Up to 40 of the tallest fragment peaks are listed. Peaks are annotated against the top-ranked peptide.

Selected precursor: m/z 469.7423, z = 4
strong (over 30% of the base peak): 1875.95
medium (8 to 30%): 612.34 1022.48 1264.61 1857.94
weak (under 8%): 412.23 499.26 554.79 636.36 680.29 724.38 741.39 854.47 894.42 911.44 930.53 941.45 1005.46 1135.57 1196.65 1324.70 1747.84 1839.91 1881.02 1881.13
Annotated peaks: {"412.23": "y3", "499.26": "y4", "612.34": "y5", "741.39": "y6", "854.47": "y7", "1196.65": "y9", "1324.70": "y10", "680.29": "b5", "894.42": "b6", "1022.48": "b7", "1135.57": "b8", "1264.61": "b9", "1005.46": "b7-NH3", "1875.95": "p"}
Likeliest peptide: HNHYQK[hydroxyisobutyryl]QLEISHQK
ID confidence: high
Modified residues: hydroxyisobutyrylation on K6 | Molecular formula: C82H126N26O25 | Theoretical neutral mass: 1874.9387 Da | Mass error: +0.7 ppm | Share of listed intensity explained: 86% | Cleavages seen: 8 of 13 | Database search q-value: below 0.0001 | Residues the ladder does not order: H1-Y4, H12-K14

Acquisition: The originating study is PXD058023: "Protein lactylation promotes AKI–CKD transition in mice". In terms of species, the sample is from Mus musculus. Conditions of this sample: material: kidney. Proteins were subjected to digestion with trypsin. The spectra were recorded on timsTOF Pro. Peaks come from MaxQuant's processed lists, in which most multiply charged fragments are given as 1+.